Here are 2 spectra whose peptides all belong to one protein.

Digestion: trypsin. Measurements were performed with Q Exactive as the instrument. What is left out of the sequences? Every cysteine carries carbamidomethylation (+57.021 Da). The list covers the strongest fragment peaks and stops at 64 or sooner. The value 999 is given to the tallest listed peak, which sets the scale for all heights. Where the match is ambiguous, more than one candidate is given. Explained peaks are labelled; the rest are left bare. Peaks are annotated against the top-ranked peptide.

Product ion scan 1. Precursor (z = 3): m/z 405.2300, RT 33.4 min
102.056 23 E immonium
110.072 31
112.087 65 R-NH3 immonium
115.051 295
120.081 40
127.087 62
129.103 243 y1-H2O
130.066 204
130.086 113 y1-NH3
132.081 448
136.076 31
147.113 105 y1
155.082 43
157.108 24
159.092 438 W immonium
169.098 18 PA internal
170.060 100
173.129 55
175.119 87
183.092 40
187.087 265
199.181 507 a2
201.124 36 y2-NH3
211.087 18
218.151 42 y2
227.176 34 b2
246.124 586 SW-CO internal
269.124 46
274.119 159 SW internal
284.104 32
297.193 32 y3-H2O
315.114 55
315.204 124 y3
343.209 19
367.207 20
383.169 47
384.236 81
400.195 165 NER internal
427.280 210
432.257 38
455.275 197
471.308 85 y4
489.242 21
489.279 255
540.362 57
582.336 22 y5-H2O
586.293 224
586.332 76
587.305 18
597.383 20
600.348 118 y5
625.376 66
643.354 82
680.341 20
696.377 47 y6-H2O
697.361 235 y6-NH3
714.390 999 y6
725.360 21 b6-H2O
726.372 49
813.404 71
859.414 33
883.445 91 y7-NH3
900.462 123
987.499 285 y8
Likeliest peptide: LISWNERPAK
Probability: 99%
Looks chimeric with: RLNALGPGGLSR, charge 3, m/z 404.24; its peaks: y1 175.119, b3 384.236, y4 432.257, b4 455.275, y5 489.279, y6 586.332, b6 625.376, y7 643.354

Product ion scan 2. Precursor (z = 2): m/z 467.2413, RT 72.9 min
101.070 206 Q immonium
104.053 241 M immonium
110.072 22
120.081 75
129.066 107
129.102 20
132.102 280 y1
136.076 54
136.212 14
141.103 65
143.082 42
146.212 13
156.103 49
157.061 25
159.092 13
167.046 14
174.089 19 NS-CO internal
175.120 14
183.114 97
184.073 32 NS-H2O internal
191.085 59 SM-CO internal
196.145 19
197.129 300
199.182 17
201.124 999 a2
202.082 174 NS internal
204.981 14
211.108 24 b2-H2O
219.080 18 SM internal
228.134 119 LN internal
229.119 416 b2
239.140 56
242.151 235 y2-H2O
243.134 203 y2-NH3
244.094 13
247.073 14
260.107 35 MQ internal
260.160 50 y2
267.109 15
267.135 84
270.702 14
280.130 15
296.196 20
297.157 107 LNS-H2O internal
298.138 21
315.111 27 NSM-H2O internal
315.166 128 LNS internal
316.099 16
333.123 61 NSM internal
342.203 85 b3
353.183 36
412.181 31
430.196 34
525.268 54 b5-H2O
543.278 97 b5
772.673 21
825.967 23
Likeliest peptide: DLLNSMQI
Probability: 98%

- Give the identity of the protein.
  Transcriptional coactivator p15 (PC4) C-terminal domain-containing protein (FUT82_04540, A0A0B7GTJ1, Treponema phagedenis).

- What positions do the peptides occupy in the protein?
  LISWNERPAK (29-38), DLLNSMQI (67-74).

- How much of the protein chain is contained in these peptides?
  18 of 74 residues, which is 24%.